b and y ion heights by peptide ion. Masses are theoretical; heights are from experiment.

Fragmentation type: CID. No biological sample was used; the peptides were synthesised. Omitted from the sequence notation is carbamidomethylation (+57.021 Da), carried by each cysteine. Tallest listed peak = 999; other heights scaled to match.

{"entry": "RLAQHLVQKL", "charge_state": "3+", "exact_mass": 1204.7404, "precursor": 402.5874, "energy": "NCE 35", "mz_array": [946.558, 936.562, 818.500, 737.467, 719.431, 606.347, 600.408, 537.830, 525.327, 487.324, 473.783, 469.288, 468.785, 433.266, 409.753, 388.255, 369.237, 360.219, 341.230, 303.677, 300.708, 270.192, 260.197, 244.166, 235.148, 171.118, 132.102], "intensity_array": [38, 1, 129, 20, 56, 498, 334, 626, 18, 610, 494, 689, 12, 7, 257, 127, 158, 786, 97, 999, 62, 32, 174, 36, 10, 18, 114], "ann": ["b8", "y8", "b7", "y6", "b6", "b5", "y5", "b9^2", "y9^2", "y4", "b8^2", "b4", "y8^2", "y7^2", "b7^2", "y3", "y6^2", "b6^2", "b3", "b5^2", "y5^2", "b2", "y2", "y4^2", "b4^2", "b3^2", "y1"]}

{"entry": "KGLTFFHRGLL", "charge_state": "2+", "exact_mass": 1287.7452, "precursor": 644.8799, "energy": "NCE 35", "mz_array": [1160.657, 1157.658, 1103.636, 1044.574, 990.552, 987.552, 889.504, 831.451, 742.436, 694.392, 595.367, 580.832, 579.333, 552.322, 547.324, 522.791, 495.780, 494.280, 458.309, 445.256, 416.229, 400.255, 371.722, 302.207, 299.208, 298.187, 274.166, 245.186, 186.124], "intensity_array": [240, 14, 58, 17, 343, 20, 411, 108, 510, 95, 368, 644, 999, 116, 129, 98, 93, 163, 201, 59, 30, 61, 34, 8, 53, 11, 3, 15, 10], "ann": ["y10", "b10", "y9", "b9", "y8", "b8", "y7", "b7", "y6", "b6", "y5", "y10^2", "b10^2", "y9^2", "b5", "b9^2", "y8^2", "b8^2", "y4", "y7^2", "b7^2", "b4", "y6^2", "y3", "b3", "y5^2", "b5^2", "y2", "b2"]}

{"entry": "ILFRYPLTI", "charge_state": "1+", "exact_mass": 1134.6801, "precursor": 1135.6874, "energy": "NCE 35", "mz_array": [1022.603, 1004.593, 909.519, 903.545, 790.461, 762.451, 693.408, 606.350, 530.345, 443.286, 374.244, 346.234], "intensity_array": [999, 120, 29, 38, 8, 30, 158, 50, 341, 47, 13, 1], "ann": ["y8", "b8", "y7", "b7", "b6", "y6", "b5", "y5", "b4", "y4", "b3", "y3"]}

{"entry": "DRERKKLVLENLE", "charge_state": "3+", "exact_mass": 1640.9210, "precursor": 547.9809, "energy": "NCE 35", "mz_array": [1025.621, 957.562, 829.467, 813.469, 747.941, 716.383, 691.399, 685.904, 685.374, 634.378, 617.314, 569.856, 557.279, 513.314, 504.230, 479.284, 463.780, 407.238, 401.178, 375.187, 343.191, 279.143, 272.135, 261.145, 201.093], "intensity_array": [1, 3, 4, 2, 999, 11, 329, 9, 9, 137, 16, 104, 2, 46, 82, 6, 20, 8, 15, 22, 8, 4, 6, 61, 28], "ann": ["b8", "y8", "y7", "b6", "b12^2", "y6", "b11^2", "y11^2", "b5", "b10^2", "y5", "b9^2", "b4", "b8^2", "y4", "y8^2", "b7^2", "b6^2", "b3", "y3", "b5^2", "b4^2", "b2", "y2", "b3^2"]}

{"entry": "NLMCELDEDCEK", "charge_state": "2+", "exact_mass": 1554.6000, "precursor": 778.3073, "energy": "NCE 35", "mz_array": [1441.564, 1409.502, 1328.480, 1280.459, 1197.440, 1120.429, 1037.409, 1005.402, 908.367, 876.359, 795.283, 761.332, 721.286, 680.256, 664.744, 648.248, 599.224, 551.213, 519.208, 519.205, 436.186, 398.145, 359.175, 276.155, 228.134], "intensity_array": [1, 72, 653, 28, 999, 93, 438, 101, 439, 136, 611, 339, 126, 291, 821, 134, 78, 289, 86, 86, 109, 3, 232, 18, 46], "ann": ["y11", "b11", "y10", "b10", "y9", "b9", "y8", "b8", "y7", "b7", "y6", "b6", "y11^2", "y5", "y10^2", "b5", "y9^2", "y4", "y8^2", "b4", "y3", "y6^2", "b3", "y2", "b2"]}

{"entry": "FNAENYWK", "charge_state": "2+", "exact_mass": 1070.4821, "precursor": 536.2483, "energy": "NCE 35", "mz_array": [925.384, 924.421, 810.378, 739.341, 739.305, 610.298, 576.241, 496.255, 462.714, 462.198, 405.693, 370.174, 333.192, 333.156, 262.119, 147.113], "intensity_array": [82, 121, 999, 307, 307, 251, 17, 89, 53, 53, 15, 1, 229, 229, 365, 1], "ann": ["b7", "y7", "y6", "y5", "b6", "y4", "b5", "y3", "y7^2", "b4", "y6^2", "y5^2", "y2", "b3", "b2", "y1"]}

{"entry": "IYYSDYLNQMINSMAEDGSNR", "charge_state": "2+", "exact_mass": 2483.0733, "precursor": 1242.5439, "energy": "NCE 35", "mz_array": [1957.838, 1936.846, 1842.811, 1807.803, 1736.766, 1679.748, 1605.725, 1566.664, 1518.693, 1452.621, 1404.650, 1324.562, 1291.566, 1193.521, 1186.002, 1160.526, 1104.470, 1080.438, 1032.467, 1022.939, 966.395, 921.909, 918.424, 879.362, 840.377, 805.340, 783.835, 748.322, 726.814, 677.285, 662.785, 642.277, 597.264, 548.242, 527.250, 433.215, 376.194], "intensity_array": [72, 127, 131, 87, 131, 223, 110, 577, 192, 254, 335, 595, 275, 539, 113, 273, 202, 999, 131, 41, 396, 10, 155, 244, 14, 91, 8, 414, 7, 196, 7, 55, 6, 136, 6, 144, 13], "ann": ["y17", "b16", "y16", "b15", "b14", "y15", "b13", "y14", "b12", "y13", "b11", "y12", "b10", "y11", "y20^2", "b9", "y19^2", "y10", "b8", "y18^2", "y9", "y16^2", "b7", "y8", "y15^2", "b6", "y14^2", "y7", "y13^2", "y6", "y12^2", "b5", "y11^2", "y5", "b4", "y4", "y3"]}

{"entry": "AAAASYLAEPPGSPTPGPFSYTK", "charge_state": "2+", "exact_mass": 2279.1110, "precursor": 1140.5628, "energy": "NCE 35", "mz_array": [1995.970, 1869.902, 1782.870, 1745.875, 1632.790, 1561.753, 1538.749, 1432.711, 1384.674, 1335.658, 1283.627, 1238.605, 1186.574, 1181.584, 1105.044, 1099.542, 1094.552, 1069.526, 1042.520, 1034.007, 997.499, 954.973, 945.468, 896.451, 873.441, 848.415, 799.398, 781.380, 742.377, 719.372, 716.859, 668.333, 648.335, 645.324, 591.295, 535.251, 498.256, 411.224, 372.188], "intensity_array": [1, 2, 4, 15, 47, 70, 4, 999, 83, 34, 11, 24, 76, 18, 25, 24, 101, 9, 8, 22, 5, 16, 16, 146, 6, 236, 4, 5, 13, 23, 10, 7, 30, 6, 6, 10, 1, 4, 6], "ann": ["y19", "b20", "b19", "y17", "y16", "y15", "b17", "y14", "b15", "y13", "b14", "y12", "b13", "y11", "y22^2", "b12", "y10", "y21^2", "b11", "y20^2", "y9", "y18^2", "b10", "y8", "y17^2", "b9", "y7", "y15^2", "y6", "b8", "y14^2", "y13^2", "b7", "y5", "y11^2", "b6", "y4", "y3", "b5"]}